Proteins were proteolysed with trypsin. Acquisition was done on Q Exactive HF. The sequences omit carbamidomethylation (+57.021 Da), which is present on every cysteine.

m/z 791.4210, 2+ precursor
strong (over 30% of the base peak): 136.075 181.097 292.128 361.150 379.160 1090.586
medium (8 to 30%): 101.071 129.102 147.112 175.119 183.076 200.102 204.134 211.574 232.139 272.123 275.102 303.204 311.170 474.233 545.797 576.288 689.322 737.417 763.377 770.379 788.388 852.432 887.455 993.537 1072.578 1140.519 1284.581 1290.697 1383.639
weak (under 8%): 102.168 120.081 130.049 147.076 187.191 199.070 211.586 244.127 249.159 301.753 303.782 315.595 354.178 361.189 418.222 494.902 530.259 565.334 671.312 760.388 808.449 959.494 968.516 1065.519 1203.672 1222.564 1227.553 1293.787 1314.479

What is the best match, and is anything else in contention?
YQSLPGQATAYVVGK, near certain, 99%

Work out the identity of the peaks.
147.11 y1 | 204.13 y2 | 303.20 y3 | 565.33 y5 | 737.42 y7 | 808.45 y8 | 993.54 y10 | 1090.59 y11 | 545.80 y11^2 | 1203.67 y12 | 1290.70 y13 | 292.13 b2 | 379.16 b3 | 129.10 y1-18 | 1072.58 y11-18 | 275.10 b2-17 | 361.15 b3-18 | 474.23 b4-18 | 200.10 QA internal | 244.13 ATA internal | 354.18 PGQA internal | 101.07 immonium Q | 136.08 immonium Y

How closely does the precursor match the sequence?
+4.8 ppm, based on a calculated m/z of 791.4172.